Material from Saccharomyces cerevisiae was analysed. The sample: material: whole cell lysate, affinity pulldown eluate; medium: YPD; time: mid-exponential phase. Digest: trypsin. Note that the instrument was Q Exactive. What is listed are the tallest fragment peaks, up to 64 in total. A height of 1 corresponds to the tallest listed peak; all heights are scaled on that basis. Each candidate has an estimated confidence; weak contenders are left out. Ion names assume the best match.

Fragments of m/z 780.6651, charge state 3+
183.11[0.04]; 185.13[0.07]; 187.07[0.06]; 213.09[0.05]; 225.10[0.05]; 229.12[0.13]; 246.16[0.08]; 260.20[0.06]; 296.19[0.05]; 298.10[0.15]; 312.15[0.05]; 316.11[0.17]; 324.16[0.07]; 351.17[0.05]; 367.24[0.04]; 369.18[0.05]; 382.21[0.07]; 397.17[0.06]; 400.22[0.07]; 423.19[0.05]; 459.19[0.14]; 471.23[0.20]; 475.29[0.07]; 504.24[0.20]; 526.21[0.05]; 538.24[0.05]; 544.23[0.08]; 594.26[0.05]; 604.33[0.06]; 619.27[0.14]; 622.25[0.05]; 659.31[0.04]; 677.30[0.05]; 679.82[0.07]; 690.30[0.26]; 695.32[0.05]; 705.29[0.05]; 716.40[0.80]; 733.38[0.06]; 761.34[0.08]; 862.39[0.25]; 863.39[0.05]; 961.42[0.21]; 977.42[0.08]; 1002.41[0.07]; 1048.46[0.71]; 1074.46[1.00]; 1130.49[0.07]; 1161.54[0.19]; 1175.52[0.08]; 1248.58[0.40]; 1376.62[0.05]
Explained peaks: y10 = 1074.46, y6 = 690.30, y8 = 862.39, y4 = 504.24, b3 = 316.11, b3-H2O = 298.10, PVDM[+15.9949] internal = 459.19, y5 = 619.27, y11 = 1175.52, y2 = 246.16, y7 = 761.34, b5 = 544.23, y9 = 977.42, b9 = 1002.41, b2 = 187.07, b4-H2O = 397.17, b5-H2O = 526.21, PVD internal = 312.15, PVDM[+15.9949]Y internal = 622.25, y8-NH3²⁺ = 423.19
Call: EGEVEPVDM[+15.9949]YTPDTAADEEAR
Confidence: 0.99
Other contenders: n/a
Modifications: oxidation on M9
Formula: C96H146N24O42S
Monoisotopic mass: 2338.9747 Da
Precursor error: -0.5 ppm
Explained intensity: 43%
Bonds covered: 13 of 20
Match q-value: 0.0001
Source protein: Pheromone alpha factor receptor (STE2, D6VTK4)
Residues: 401-421
Precursor neutral mass: 2338.973 Da